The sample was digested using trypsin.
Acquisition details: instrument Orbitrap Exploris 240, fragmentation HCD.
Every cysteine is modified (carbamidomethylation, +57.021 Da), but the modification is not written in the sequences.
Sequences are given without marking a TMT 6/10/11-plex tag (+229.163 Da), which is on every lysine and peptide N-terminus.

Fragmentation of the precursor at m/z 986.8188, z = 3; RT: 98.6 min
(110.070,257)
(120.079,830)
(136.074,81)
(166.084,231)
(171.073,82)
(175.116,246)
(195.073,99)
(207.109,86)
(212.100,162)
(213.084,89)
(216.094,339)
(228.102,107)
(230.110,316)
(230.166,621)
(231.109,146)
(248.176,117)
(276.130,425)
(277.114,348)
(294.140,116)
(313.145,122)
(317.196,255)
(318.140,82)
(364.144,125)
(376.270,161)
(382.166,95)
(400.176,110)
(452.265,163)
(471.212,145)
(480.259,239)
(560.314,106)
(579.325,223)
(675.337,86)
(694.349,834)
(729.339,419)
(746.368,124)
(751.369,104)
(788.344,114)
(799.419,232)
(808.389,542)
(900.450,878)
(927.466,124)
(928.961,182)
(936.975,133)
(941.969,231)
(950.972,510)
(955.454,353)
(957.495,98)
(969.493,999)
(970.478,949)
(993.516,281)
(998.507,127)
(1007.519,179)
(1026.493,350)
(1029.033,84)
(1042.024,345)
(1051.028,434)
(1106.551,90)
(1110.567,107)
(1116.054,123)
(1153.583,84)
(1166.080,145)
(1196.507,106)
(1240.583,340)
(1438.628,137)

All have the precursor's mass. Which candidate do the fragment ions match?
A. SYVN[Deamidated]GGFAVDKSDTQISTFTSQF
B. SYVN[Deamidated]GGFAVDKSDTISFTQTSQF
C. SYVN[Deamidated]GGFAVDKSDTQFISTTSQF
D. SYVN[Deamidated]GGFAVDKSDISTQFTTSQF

Best fit: B
Matched b and y ion counts: 14 for A, 16 for B, 14 for C and 14 for D.

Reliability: 0.99
Labelled peaks:
Imm-F	120.079
Imm-Y	136.074
y1	166.084
internal TQ-H2O	212.100
internal SQ	216.094
internal TQ	230.110
tag ion	230.166
y2-H2O	276.130
y2-NH3	277.114
y2	294.140
b1	317.196
y3-NH3	364.144
a2	452.265
b2	480.259
internal DKS	560.314
b3	579.325
internal DKSD	675.337
b4	694.349
b5	751.369
b11++	799.419
b6	808.389
b13++	900.450
a7	927.466
b14-H2O++	941.969
b14++	950.972
b7	955.454
b15-H2O++	998.507
b15++	1007.519
b8	1026.493
b16-H2O++	1042.024
b16++	1051.028
b17-NH3++	1116.054
b18-H2O++	1166.080
b10	1240.583